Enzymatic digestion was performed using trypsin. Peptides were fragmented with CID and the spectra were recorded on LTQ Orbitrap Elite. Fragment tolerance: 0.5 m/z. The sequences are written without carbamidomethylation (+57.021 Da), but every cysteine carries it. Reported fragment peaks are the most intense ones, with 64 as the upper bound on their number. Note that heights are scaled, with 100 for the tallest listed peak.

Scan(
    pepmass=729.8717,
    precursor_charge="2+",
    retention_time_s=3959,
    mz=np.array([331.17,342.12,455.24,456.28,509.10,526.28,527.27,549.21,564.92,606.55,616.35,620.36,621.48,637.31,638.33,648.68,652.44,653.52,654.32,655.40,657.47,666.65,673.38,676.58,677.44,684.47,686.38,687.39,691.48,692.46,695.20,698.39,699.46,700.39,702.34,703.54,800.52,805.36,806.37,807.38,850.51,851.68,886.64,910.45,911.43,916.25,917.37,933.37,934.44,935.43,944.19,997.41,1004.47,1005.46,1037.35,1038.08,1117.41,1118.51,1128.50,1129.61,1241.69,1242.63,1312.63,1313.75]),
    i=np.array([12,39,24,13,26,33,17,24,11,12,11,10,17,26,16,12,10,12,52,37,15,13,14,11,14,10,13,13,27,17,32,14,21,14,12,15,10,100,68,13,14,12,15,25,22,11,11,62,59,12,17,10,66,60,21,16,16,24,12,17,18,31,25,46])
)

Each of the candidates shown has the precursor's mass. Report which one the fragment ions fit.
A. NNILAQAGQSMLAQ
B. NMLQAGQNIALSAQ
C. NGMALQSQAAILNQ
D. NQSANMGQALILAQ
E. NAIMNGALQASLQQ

NNILAQAGQSMLAQ, labeled A. Counting the matched b and y ions gives 16 for A, 2 for B, 2 for C, 7 for D and 1 for E.

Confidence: confident
Peak identities:
y(3) 331.17
y(5) 549.21
y(6) 677.44
y(8) 805.36
y(9) 933.37
y(10) 1004.47
y(11) 1117.41
b(3) 342.12
b(4) 455.24
b(5) 526.28
b(6) 654.32
b(9) 910.45
b(10) 997.41
b(11) 1128.50
b(12) 1241.69
b(13) 1312.63
b(6)-NH3 637.31
y(8) iso1 806.37